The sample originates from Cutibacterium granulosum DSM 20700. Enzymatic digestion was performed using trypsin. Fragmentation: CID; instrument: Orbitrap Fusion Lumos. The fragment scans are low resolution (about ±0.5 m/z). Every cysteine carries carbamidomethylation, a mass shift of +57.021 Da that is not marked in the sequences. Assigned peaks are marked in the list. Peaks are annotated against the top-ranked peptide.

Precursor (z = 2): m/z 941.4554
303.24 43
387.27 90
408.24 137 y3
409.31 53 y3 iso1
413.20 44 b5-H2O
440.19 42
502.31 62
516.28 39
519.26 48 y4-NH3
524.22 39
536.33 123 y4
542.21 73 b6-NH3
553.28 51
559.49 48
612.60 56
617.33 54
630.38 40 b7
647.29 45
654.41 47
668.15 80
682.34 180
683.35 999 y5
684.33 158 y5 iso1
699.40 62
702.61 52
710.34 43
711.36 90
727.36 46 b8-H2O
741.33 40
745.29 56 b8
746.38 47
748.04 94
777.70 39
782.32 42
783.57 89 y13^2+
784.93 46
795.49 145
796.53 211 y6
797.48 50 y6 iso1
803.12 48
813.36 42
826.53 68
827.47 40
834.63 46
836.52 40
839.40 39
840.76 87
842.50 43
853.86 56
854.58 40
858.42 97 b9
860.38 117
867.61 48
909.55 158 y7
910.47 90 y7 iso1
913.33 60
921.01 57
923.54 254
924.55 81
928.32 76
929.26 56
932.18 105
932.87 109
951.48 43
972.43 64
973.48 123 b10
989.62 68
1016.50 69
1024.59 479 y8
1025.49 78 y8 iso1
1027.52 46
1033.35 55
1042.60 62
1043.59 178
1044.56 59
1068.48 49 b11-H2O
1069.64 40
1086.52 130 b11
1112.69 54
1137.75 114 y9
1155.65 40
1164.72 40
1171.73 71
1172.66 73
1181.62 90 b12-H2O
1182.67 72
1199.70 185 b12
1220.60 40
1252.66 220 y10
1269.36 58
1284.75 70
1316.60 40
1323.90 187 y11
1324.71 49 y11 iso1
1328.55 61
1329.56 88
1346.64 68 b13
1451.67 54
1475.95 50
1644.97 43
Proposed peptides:
1) SAASNQADIDLIFQCTK: firm
Chemical formula: C79H128N22O29S; Theoretical neutral mass: 1880.8938 Da; Precursor error: +1.3 ppm; Intensity explained: 48%; Bonds covered: 10 of 16; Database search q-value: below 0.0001; Protein match: Pyrophosphate--fructose 6-phosphate 1-phosphotransferase (pfp, U1FG64); Protein positions: 329-345; Organism: Cutibacterium granulosum; Measured neutral mass: 1880.896 Da; Order not shown by the fragments: S1-S4, N5-Q6, C15-K17